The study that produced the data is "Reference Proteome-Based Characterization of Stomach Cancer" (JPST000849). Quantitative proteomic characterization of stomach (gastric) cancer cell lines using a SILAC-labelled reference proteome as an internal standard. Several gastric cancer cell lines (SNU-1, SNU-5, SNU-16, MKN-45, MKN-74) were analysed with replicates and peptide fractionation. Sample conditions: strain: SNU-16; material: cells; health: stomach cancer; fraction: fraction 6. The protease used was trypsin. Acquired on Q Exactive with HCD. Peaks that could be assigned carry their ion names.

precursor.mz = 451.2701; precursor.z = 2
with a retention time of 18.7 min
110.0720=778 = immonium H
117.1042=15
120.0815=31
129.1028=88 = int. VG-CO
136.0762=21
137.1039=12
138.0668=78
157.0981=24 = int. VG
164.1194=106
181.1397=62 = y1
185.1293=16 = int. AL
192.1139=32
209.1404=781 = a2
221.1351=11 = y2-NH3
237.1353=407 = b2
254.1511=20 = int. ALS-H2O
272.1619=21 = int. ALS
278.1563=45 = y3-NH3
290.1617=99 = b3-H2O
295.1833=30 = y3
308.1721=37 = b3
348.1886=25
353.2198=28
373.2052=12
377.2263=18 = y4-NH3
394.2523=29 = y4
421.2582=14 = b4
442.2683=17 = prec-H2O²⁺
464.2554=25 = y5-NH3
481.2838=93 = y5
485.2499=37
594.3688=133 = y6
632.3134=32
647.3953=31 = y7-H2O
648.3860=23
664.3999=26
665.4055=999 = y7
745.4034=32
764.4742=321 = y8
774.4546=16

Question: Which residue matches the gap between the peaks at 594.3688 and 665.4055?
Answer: Gap 71.0367: alanine (A), residue mass 71.0371.

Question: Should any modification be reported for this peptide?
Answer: Yes, it has a heavy SILAC label on R9.

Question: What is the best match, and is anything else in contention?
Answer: {"HVALSVGGR[+6.0201]": "99%"}

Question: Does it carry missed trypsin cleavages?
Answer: It has none.

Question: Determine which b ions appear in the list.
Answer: b2, b3 and b4.